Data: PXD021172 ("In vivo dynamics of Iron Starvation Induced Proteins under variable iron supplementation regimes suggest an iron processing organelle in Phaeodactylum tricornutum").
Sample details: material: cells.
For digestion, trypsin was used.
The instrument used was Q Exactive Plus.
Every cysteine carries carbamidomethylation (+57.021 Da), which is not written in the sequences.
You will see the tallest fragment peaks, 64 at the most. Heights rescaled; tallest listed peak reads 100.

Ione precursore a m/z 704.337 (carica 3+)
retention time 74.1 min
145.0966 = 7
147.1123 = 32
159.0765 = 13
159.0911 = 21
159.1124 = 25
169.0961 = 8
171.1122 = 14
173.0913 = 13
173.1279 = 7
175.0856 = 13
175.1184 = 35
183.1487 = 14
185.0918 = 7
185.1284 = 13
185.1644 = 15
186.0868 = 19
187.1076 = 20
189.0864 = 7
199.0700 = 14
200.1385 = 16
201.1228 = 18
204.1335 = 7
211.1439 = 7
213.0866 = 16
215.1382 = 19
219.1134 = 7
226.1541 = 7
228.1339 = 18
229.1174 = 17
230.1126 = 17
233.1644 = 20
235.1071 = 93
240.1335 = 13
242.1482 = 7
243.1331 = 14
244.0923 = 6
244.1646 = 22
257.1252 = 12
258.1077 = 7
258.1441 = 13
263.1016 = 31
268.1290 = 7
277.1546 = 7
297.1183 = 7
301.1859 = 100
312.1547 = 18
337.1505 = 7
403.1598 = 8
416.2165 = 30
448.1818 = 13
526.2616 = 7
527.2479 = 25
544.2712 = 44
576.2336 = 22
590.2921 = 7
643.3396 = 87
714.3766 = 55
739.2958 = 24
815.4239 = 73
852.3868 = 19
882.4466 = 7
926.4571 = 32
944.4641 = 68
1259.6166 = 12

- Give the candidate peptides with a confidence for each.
  DFGQQYLESVETAVQDGPK (99%)

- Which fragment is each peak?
  TA-CO internal	145.0966
y1	147.1123
SV-CO internal	159.1124
SV-H2O internal	169.0961
AV internal	171.1122
TA internal	173.0913
GQ internal	186.0868
SV internal	187.1076
VQ-CO internal	200.1385
VE-CO internal	201.1228
LE-CO internal	215.1382
y2-H2O	226.1541
VQ internal	228.1339
VE internal	229.1174
a2	235.1071
LE internal	243.1331
QD internal	244.0923
y2	244.1646
QQ internal	257.1252
b2	263.1016
YL internal	277.1546
y3	301.1859
y4	416.2165
b4	448.1818
y5-H2O	526.2616
y5-NH3	527.2479
y5	544.2712
b5	576.2336
y6	643.3396
y7	714.3766
b6	739.2958
y8	815.4239
b7	852.3868
y9-H2O	926.4571
y9	944.4641
y12	1259.6166

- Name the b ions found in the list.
  b2, b4, b5, b6 and b7.

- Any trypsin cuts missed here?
  No missed cleavages.